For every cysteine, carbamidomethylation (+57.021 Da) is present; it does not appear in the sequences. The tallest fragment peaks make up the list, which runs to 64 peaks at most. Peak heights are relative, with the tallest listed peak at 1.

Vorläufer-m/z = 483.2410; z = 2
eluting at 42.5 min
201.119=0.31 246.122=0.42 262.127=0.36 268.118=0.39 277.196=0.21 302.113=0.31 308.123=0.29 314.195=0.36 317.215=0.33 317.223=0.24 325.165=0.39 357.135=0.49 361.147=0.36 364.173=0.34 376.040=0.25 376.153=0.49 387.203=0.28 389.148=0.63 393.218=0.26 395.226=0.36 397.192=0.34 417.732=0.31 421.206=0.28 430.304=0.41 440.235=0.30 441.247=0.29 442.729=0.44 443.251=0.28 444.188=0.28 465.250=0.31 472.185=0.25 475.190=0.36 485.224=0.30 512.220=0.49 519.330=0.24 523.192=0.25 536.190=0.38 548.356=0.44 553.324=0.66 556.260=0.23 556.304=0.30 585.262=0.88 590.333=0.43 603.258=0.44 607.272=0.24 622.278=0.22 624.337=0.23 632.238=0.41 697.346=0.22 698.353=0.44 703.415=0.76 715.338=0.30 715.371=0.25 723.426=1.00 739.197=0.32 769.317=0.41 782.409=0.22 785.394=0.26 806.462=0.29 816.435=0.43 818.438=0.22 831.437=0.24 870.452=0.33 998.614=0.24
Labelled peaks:
* 317.215 = y3
* 430.304 = y4
* 590.333 = y5
* 703.415 = y6
* 818.438 = y7
* 376.153 = b3
* 536.190 = b4
* 472.185 = b4-64
* 698.353 = b6-64
Candidate: M(+15.99)DLCLLGK
Match probability: 0.90
Modifications: oxidation on M1 | Formula: C40H72N10O13S2 | Theoretical neutral mass: 964.4722 Da | Backbone bonds with an ion: 5 of 7 | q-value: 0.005 | Protein: Plasma retinol-binding protein II (rbp4, A0A8C9X4P9) | Precursor neutral mass: 964.467 Da

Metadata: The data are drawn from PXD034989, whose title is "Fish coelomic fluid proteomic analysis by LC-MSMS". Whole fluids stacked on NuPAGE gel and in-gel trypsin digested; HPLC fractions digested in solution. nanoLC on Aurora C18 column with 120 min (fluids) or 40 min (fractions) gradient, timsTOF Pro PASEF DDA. Proteins were cut into peptides with trypsin. Instrument of acquisition: timsTOF Pro.